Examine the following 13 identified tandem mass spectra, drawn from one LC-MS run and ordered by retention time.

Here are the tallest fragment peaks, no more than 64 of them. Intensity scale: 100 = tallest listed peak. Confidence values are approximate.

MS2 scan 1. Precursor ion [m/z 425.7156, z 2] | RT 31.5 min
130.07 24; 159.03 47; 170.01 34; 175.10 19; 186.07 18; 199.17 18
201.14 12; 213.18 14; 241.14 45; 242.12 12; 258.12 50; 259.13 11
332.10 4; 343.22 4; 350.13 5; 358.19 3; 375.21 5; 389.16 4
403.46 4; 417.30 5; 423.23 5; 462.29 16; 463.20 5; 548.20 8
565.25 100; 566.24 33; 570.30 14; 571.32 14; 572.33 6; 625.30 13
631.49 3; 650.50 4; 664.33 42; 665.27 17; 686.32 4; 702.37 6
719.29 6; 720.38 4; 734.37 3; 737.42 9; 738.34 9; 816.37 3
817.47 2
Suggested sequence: WVCSSLR
P(correct): 90%
Alternative assignments: none
Fragment ions: y1 175.10, a2 258.12, y3-17 358.19, y3 375.21, b3 389.16, y4 462.29, y4 isotope 463.20, y5-17 548.20, y5 565.25, y5 isotope 566.24, y6 664.33, y6 isotope 665.27

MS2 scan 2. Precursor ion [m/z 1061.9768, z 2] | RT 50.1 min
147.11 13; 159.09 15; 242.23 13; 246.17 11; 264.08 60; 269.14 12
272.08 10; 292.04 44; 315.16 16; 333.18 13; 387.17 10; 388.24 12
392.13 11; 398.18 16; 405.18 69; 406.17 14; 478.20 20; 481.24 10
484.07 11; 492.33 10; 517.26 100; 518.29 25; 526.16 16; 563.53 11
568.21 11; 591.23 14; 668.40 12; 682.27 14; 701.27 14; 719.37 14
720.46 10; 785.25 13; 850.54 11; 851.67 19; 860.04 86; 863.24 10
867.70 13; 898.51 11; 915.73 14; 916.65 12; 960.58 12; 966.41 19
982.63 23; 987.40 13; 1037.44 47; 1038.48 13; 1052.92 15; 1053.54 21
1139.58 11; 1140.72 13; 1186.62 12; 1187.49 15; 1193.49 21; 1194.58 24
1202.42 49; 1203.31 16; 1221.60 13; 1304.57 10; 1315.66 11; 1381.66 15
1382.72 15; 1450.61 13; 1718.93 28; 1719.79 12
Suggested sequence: QYLPGNEQGVACSGSDPSWK
P(correct): 90%
Alternative assignments: none
Fragment ions: y1 147.11, immonium W 159.09, a2 264.08, b2 292.04, y2-18 315.16, y2 333.18, b3-18 387.17, b3-17 388.24, b3 405.18, b3 isotope 406.17, y4 517.26, y4 isotope 518.29, y6-18 701.27, y6 719.37, b7-17 785.25, y17^2 860.04, y8 863.24, y9 966.41, b9 987.40, y10 1037.44, y10 isotope 1038.48, prec-18^2 1052.92, b11-18 1139.58, y12 1193.49, y13-17 1304.57, y14 1450.61

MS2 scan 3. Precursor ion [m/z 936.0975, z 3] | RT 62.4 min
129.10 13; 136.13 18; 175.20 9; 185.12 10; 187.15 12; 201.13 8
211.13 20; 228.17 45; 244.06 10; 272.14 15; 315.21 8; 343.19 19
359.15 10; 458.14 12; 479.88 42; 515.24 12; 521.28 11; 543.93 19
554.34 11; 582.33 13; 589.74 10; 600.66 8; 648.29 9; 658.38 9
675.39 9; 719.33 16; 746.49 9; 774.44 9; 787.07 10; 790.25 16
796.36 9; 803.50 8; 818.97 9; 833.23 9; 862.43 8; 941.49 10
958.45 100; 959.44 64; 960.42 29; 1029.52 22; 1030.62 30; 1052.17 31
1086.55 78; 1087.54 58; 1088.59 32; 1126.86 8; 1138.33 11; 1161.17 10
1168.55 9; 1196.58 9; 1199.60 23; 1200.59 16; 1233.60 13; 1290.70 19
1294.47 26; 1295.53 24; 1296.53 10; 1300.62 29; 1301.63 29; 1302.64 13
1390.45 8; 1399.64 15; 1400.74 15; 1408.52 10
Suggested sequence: VQDDGGSDQNYDIVTIGAPAAHCQGFK
P(correct): 90%
Alternative assignments: none
Fragment ions: y1-18 129.10, immonium Y 136.13, b2-17 211.13, b2 228.17, a3 315.21, b3 343.19, b4 458.14, y9^2 479.88, b5 515.24, y5 582.33, y6 719.33, y7 790.25, y9 958.45, y9 isotope 959.44, y10 1029.52, y11 1086.55, y11 isotope 1087.54, y12 1199.60, y12 isotope 1200.59, b12 1294.47, b12 isotope 1295.53, y13 1300.62, y13 isotope 1301.63, y14 1399.64, y14 isotope 1400.74

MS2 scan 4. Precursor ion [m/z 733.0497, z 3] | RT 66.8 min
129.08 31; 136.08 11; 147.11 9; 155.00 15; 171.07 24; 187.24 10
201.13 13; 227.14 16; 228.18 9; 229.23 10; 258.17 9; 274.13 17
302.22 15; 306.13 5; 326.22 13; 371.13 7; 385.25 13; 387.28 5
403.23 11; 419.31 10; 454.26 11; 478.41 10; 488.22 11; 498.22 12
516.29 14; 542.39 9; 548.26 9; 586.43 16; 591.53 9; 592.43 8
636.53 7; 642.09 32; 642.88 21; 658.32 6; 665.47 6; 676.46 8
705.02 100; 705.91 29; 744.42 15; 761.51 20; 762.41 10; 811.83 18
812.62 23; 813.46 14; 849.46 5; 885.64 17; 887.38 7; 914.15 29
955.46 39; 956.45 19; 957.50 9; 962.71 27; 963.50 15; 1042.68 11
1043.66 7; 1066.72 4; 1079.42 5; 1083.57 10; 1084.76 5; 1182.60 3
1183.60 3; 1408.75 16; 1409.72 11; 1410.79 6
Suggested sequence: LGCPGFTLPEVKPNPVEGGASK
P(correct): 90%
Alternative assignments: none
Fragment ions: y1-18 129.08, y1 147.11, b2 171.07, b3 274.13, b4 371.13, y5 419.31, y10^2 478.41, y11^2 542.39, y6 548.26, y19^3 642.09, b7-18 658.32, y14^2 705.02, y8 744.42, y15^2 761.51, y16^2 811.83, y17^2 885.64, y18^2 914.15, y10 955.46, y10 isotope 956.45, y19^2 962.71, y21^2 1042.68, y11 1083.57, y11 isotope 1084.76, y12 1182.60, y12 isotope 1183.60, y14 1408.75, y14 isotope 1409.72

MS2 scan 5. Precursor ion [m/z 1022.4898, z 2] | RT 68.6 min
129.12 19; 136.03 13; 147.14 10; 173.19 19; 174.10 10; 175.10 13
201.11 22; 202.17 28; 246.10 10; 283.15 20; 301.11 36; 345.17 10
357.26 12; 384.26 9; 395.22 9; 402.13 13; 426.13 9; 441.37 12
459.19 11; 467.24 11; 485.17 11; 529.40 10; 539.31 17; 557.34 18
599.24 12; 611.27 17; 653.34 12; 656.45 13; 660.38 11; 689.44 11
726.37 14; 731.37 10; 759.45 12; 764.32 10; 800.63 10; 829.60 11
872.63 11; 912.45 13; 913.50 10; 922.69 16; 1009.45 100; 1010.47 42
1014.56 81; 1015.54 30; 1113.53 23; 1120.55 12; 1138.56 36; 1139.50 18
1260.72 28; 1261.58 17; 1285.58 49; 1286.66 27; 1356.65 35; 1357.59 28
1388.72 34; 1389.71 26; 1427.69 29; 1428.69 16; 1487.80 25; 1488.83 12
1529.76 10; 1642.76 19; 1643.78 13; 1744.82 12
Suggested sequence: NSVTGGTAAFEPSVDYCVVK
P(correct): 90%
Alternative assignments: none
Fragment ions: y1-18 129.12, immonium Y 136.03, y1 147.14, b2 202.17, y2 246.10, b3-18 283.15, b3 301.11, y3 345.17, b4-18 384.26, b4 402.13, b5 459.19, b7-18 599.24, y5 611.27, a8 660.38, y6 726.37, a9 731.37, b9 759.45, y17^2 872.63, y8 912.45, y8 isotope 913.50, y9 1009.45, y9 isotope 1010.47, y10-18 1120.55, y10 1138.56, y10 isotope 1139.50, y11 1285.58, y11 isotope 1286.66, y12 1356.65, y12 isotope 1357.59, y13 1427.69, y13 isotope 1428.69, y16 1642.76, y16 isotope 1643.78

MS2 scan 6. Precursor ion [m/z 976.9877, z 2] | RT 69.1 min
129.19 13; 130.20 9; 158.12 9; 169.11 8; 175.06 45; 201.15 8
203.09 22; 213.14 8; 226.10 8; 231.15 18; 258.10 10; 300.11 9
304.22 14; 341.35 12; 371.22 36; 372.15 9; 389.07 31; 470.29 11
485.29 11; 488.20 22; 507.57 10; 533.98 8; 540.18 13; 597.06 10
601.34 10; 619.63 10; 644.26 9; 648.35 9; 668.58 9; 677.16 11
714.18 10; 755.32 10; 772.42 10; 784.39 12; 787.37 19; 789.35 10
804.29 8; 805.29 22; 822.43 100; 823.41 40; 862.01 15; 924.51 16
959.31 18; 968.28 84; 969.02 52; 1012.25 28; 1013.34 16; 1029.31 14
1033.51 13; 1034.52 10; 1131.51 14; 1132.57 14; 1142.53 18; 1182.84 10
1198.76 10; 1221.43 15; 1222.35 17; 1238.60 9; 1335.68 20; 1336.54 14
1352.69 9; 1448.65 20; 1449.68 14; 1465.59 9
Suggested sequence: MVSAVLNGMLDQSFRER
P(correct): 99%
Alternative assignments: none
Fragment ions: y1-17 158.12, y1 175.06, a2 203.09, b2-18 213.14, b2 231.15, b3-18 300.11, y2 304.22, b4-18 371.22, b4-18 isotope 372.15, b4 389.07, b5-18 470.29, b5 488.20, b6 601.34, y11^2 or y5-17 677.16, b8-17 755.32, b8 772.42, y6-18 804.29, y6-17 805.29, y6 822.43, y6 isotope 823.41, y15^2 862.01, prec-18^2 968.28, y8-17 1033.51, y8-17 isotope 1034.52, b11 1131.51, y10-17 1221.43, y10 1238.60, y11 1352.69, y12-17 1448.65, y12-17 isotope 1449.68, y12 1465.59

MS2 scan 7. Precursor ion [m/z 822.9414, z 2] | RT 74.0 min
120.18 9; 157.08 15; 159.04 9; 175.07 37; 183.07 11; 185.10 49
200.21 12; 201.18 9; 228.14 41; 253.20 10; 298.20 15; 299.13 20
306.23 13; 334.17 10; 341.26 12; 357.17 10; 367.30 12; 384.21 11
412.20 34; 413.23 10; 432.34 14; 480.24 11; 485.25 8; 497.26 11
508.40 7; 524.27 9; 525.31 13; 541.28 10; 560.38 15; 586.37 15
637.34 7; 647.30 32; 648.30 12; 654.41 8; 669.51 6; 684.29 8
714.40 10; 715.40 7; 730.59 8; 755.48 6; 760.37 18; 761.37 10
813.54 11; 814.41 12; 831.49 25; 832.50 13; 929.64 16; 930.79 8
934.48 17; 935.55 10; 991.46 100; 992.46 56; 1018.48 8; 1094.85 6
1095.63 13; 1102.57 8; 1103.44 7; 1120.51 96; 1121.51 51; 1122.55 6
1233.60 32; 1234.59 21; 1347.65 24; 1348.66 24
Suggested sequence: IALNLEGCALSQGSLR
P(correct): 90%
Alternative assignments: none
Fragment ions: a2 or y1-18 157.08, y1 175.07, b2 185.10, b3 298.20, y3-18 357.17, a4 384.21, b4 412.20, b4 isotope 413.23, y4 432.34, a5 497.26, b5-17 508.40, b5 525.31, y5 560.38, b6-17 637.34, y6 647.30, y6 isotope 648.30, b6 654.41, y7 760.37, y7 isotope 761.37, y8 831.49, y8 isotope 832.50, y9 934.48, y9 isotope 935.55, y10 991.46, y10 isotope 992.46, y11-18 1102.57, y11 1120.51, y11 isotope 1121.51, y12 1233.60, y12 isotope 1234.59, y13 1347.65, y13 isotope 1348.66

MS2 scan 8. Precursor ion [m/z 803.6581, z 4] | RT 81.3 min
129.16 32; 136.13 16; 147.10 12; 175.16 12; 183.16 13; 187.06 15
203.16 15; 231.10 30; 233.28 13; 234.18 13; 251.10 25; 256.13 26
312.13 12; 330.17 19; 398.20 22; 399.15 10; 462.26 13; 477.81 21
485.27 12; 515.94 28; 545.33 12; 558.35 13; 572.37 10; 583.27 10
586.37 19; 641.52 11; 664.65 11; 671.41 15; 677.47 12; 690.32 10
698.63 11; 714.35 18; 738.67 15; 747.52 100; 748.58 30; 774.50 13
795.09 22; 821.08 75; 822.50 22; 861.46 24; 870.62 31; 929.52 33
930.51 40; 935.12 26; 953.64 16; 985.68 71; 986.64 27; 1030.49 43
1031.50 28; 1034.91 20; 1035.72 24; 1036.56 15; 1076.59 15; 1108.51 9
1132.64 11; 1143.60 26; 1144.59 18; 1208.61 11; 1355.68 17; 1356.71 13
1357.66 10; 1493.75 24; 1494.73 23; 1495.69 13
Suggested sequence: KLTAGEACAQGLVTEVFPDSTFQKEVWTR
P(correct): 90%
Alternative assignments: none
Fragment ions: y1 175.16, y3 462.26, b11^2 515.94, b12^2 or a6 572.37, b6-17 583.27, y10^2 641.52, b7 671.41, y5 690.32, y12^2 or y19^3 747.52, b8 774.50, y13^2 821.08, y14^2 870.62, y7-17 929.52, y15^2 935.12, y16^2 985.68, b11 1030.49, b11 isotope 1031.50, y17^2 1034.91, y8-17 1076.59, b12 1143.60, b12 isotope 1144.59, y12 1493.75, y12 isotope 1494.73

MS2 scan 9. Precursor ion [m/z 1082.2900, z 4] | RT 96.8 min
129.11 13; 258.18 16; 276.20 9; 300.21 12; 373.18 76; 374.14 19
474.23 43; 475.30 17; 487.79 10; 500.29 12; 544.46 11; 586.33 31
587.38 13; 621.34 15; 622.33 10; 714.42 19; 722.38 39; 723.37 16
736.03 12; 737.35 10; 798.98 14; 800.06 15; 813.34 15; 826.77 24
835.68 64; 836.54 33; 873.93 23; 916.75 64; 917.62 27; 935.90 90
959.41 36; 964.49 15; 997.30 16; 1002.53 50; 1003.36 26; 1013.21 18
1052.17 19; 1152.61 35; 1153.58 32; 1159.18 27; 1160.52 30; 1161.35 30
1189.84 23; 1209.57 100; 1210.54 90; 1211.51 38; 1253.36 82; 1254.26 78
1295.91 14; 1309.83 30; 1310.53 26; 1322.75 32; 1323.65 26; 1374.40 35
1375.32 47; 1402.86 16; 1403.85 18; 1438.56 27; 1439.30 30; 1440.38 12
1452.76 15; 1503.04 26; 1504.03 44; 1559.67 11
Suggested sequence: STPGLRPQHLSGLEMIRDLCDGQLEGAEIGSTEITFTPEK
P(correct): 90%
Alternative assignments: none
Fragment ions: y1-18 129.11, a3 or y2-18 258.18, y2 276.20, y3 373.18, y3 isotope 374.14, y4 474.23, y4 isotope 475.30, b9^2 487.79, b10^2 544.46, y5 621.34, y6 722.38, y6 isotope 723.37, b20^3 736.03, b14^2 737.35, b25^3 916.75, b27^3 959.41, y8 964.49, b28^3 1002.53, y10 1152.61, b21^2 1160.52, y11 1209.57, y11 isotope 1210.54, b23^2 1253.36, b24^2 1309.83, y12 1322.75, y12 isotope 1323.65, b25^2 1374.40, b26^2 1402.86, b27^2 1438.56, b28^2 1503.04, b29^2 1559.67

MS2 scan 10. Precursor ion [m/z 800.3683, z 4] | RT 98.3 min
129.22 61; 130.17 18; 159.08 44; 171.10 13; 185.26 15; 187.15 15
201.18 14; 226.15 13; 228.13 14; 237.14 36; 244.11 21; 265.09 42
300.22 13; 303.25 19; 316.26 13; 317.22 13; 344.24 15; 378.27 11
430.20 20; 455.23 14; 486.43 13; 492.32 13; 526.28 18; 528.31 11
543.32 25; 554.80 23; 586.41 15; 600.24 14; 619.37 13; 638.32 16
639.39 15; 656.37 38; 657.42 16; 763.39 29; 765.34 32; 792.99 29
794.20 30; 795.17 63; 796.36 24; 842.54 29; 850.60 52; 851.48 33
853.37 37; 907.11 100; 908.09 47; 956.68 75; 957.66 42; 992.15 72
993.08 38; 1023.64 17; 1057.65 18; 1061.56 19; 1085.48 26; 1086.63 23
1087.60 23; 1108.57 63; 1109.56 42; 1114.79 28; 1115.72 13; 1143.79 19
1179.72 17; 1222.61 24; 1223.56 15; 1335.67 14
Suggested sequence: QDVEALWENMAVIDCFASDHAPHTLEEK
P(correct): 90%
Alternative assignments: none
Fragment ions: y1-18 129.22, immonium W 159.08, b2-18 226.15, b2 244.11, b4-17 455.23, b8^2 486.43, b5-17 526.28, b5 543.32, y5 619.37, b6-18 or y17^3 638.32, b6 656.37, b6 isotope 657.42, y14^2 792.99, b7 842.54, y15^2 850.60, y7 853.37, y16^2 907.11, y17^2 956.68, y18^2 992.15, y19^2 1057.65, y9 1061.56, b9 1085.48, b9 isotope 1086.63, y20^2 1114.79

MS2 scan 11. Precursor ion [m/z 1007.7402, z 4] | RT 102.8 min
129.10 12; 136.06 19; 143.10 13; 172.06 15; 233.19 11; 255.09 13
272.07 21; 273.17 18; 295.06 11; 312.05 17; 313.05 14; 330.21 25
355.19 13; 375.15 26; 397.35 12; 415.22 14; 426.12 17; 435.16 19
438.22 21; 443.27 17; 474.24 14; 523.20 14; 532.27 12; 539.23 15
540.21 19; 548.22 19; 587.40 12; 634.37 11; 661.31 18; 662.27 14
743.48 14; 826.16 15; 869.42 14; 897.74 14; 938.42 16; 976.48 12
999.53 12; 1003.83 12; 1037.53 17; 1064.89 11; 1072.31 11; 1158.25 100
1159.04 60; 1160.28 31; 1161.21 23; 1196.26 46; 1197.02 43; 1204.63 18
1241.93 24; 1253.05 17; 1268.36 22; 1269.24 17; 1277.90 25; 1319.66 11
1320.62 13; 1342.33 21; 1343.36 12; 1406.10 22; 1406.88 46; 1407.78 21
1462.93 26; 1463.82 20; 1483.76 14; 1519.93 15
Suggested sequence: NGTGINPYCALIEEAYGLDKIEFLQSHENQEIYQK
P(correct): 90%
Alternative assignments: none
Fragment ions: y1-18 129.10, immonium Y 136.06, b2 172.06, b3-18 255.09, b4 330.21, a5 415.22, y3 438.22, b5 443.27, b6-18 539.23, b6-17 540.21, y29^3 1158.25, y30^3 1196.26, y20^2 1241.93, y21-18^2 1268.36, y23^2 1406.10, y24^2 1462.93

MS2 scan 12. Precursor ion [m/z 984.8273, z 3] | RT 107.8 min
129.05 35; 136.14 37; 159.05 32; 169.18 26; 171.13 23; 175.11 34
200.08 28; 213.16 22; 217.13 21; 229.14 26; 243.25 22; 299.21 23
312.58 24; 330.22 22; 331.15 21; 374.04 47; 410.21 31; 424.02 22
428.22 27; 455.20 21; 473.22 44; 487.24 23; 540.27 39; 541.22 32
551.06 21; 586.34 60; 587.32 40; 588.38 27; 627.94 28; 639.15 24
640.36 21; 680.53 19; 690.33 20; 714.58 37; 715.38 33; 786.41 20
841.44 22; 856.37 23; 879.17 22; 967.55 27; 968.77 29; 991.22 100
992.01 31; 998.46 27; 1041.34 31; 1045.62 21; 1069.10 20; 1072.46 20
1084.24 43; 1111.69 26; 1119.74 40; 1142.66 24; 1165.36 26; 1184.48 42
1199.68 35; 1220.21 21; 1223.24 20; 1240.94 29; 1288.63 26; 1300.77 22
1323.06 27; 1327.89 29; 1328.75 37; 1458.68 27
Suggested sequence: AGVCAALEAWPALQIAVENGFGGVHSQEK
P(correct): 90%
Alternative assignments: none
Fragment ions: b2 129.05, immonium W 159.05, a3 200.08, b6-18 455.20, b6 473.22, b7 586.34, b9 or y15^2 786.41, y8 841.44, y19^2 991.22, y10 1045.62, y20^2 1084.24, y21^2 1119.74, y22^2 1184.48, y23^2 1240.94, y12 1288.63, y14 1458.68

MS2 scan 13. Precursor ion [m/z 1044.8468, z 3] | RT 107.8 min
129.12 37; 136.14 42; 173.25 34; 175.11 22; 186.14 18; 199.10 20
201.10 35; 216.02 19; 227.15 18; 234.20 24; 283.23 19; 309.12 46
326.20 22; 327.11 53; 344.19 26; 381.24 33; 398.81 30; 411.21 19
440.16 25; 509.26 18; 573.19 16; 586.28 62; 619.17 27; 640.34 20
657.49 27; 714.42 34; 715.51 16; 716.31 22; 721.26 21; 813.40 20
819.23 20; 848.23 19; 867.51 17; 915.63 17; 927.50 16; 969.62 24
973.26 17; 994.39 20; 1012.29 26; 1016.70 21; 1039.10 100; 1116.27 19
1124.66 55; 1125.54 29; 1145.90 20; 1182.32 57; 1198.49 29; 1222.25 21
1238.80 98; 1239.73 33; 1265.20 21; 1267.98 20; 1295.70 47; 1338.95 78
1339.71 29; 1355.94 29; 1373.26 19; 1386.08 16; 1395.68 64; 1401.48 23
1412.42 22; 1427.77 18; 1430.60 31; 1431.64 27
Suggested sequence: QSQLSLLDYFLQEHGSYTTEAFLSAQR
P(correct): 90%
Alternative assignments: none
Fragment ions: immonium Y 136.14, y1 175.11, b2-17 199.10, b2 216.02, b3-18 326.20, b3-17 327.11, b3 344.19, b4-17 440.16, b6-17 640.34, b6 657.49, y13^2 716.31, y6 721.26, b8-18 867.51, y17^2 969.62, y25^3 973.26, prec-18^3 1039.10, y19^2 1124.66, y20^2 1182.32, y21^2 1238.80, y23^2 1338.95, y24^2 1395.68, y13 1430.60, y13 isotope 1431.64

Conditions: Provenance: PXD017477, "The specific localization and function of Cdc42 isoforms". The analysed material came from Homo sapiens. The study asks whether the two splice isoforms of CDC42, the ubiquitous (CDC42u) and the brain isoform (CDC42b), bind different partners. GFP-tagged constitutively active forms of each isoform, and a GFP-only control, were expressed in HEK cells and pulled down with GFP-Trap beads. Co-precipitated proteins were identified by LC-MS/MS with 4 replicates per condition. The sample: strain: HEK; material: cell lysate; extract: GFP-Trap immunoprecipitation, on-bead trypsin/LysC digest; time: 2 days after transfection. Digestion of the proteins employed trypsin. Acquisition: HCD on Orbitrap Fusion. Fragment m/z values are accurate only to about 0.5.